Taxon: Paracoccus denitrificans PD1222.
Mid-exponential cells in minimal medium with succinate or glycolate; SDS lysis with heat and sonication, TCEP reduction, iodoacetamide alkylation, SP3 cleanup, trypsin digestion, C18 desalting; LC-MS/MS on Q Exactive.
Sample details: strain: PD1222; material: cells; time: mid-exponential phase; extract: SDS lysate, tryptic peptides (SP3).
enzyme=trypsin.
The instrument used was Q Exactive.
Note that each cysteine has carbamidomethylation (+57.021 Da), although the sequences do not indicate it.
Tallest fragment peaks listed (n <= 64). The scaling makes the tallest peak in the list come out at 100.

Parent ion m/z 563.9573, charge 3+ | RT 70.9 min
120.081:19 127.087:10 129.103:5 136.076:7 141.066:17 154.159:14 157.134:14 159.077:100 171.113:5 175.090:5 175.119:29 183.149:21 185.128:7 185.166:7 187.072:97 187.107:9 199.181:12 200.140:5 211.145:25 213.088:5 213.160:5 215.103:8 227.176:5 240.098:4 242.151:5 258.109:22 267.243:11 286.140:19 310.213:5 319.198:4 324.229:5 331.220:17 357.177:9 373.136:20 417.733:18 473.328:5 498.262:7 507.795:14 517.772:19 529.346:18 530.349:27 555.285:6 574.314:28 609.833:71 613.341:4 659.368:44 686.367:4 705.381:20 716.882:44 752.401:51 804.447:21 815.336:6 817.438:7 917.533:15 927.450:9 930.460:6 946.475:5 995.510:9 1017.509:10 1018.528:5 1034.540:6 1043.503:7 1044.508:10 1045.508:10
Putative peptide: DAADVAIAEGFAVERR (prob. 99%)
Formula: C72H116N22O25
Monoisotopic mass: 1688.8482 Da
Mass error: +1.1 ppm
Matched intensity: 65%
Cleavages seen: 9 of 15
Observed mass: 1688.850 Da
Order not shown by the fragments: D1-A2, A8-E9, G10-E14
Peak annotations: y1 at 175.119; y2 at 331.220; y7^2 at 417.733; y9 at 1034.540; y9^2 at 517.772; y10^2 at 574.314; y11^2 at 609.833; y12^2 at 659.368; y13^2 at 716.882; y14^2 at 752.401; b2 at 187.072; b3 at 258.109; b4 at 373.136; y5-17 at 613.341; y7-17 at 817.438; y8-17 at 946.475; y9-17 at 1017.509; b3-18 at 240.098; a2 at 159.077; AI-28 internal at 157.134; VA internal at 171.113; AI internal at 185.128; DV-28 internal at 187.107; DV internal at 215.103; ADV internal at 286.140; AADV internal at 357.177; Imm-F at 120.081
Further peaks fit a co-eluting peptide: LPLVGLTDATK [z=2] - b2 at 211.145; y3 at 319.198; b3 at 324.229; y7 at 705.381; y8 at 804.447; y9 at 917.533